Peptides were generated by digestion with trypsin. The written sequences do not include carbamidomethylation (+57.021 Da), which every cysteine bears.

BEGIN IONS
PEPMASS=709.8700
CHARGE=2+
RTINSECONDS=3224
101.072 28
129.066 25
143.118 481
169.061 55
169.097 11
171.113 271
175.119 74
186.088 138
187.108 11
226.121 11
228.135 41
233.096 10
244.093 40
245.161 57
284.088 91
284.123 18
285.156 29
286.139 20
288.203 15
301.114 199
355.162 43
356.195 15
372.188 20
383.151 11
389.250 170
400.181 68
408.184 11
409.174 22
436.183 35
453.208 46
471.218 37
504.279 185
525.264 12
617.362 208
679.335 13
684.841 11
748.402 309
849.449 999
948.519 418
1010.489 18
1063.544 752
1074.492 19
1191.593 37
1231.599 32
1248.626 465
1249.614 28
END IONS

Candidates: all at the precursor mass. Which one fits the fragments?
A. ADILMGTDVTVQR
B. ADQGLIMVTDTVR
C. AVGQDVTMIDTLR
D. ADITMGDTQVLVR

C - AVGQDVTMIDTLR. b and y ion matches: 1 for A, 1 for B, 15 for C and 1 for D.

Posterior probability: 99%
Peaks accounted for: [(101.072, "imm(Q)"), (143.118, "a2"), (171.113, "b2"), (175.119, "y1"), (186.088, "int. GQ"), (228.135, "b3"), (233.096, "int. TM"), (244.093, "int. QD"), (285.156, "int. VGQ"), (288.203, "y2"), (301.114, "int. GQD"), (356.195, "b4"), (389.250, "y3"), (400.181, "int. VGQD"), (453.208, "b5-H2O"), (471.218, "b5"), (504.279, "y4"), (617.362, "y5"), (748.402, "y6"), (849.449, "y7"), (948.519, "y8"), (1063.544, "y9"), (1191.593, "y10"), (1231.599, "y11-NH3"), (1248.626, "y11")]